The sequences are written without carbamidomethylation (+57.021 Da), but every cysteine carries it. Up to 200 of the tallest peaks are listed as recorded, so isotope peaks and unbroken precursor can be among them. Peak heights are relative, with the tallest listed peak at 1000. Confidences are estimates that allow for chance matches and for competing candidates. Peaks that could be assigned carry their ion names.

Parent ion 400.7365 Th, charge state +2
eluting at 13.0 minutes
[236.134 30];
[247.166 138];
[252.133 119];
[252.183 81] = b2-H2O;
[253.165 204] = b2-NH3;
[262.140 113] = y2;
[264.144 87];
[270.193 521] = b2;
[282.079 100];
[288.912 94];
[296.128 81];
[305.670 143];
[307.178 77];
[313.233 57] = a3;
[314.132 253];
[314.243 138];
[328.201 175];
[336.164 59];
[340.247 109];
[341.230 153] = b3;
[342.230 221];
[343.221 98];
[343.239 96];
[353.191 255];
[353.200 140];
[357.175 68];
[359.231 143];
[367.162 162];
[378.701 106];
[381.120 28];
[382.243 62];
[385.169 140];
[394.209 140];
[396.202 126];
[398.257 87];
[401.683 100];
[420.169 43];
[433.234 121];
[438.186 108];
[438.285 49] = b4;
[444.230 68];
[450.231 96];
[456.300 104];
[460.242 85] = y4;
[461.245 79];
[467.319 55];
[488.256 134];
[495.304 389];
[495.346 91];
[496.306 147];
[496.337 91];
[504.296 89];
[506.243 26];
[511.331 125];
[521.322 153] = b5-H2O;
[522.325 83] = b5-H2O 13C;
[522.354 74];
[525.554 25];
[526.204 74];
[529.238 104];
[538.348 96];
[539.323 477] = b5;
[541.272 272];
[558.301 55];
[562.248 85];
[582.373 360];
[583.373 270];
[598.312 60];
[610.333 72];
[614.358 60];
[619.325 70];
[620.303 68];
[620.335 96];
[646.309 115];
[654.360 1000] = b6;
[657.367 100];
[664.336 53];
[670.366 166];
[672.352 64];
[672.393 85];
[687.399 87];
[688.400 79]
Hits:
* LRAPTDK, probable
Explained intensity: 27%; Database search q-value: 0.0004; Protein's organism: Caulobacter vibrioides; Precursor neutral mass: 799.458 Da; Residues the ladder does not order: L1-R2

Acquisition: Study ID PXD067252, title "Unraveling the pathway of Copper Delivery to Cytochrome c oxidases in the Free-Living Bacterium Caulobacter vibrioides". The analysed material came from Caulobacter vibrioides NA1000. Conditions of this sample: strain: NA1000; material: whole cells. The protein sample was treated with trypsin for digestion. The instrument used was timsTOF Pro.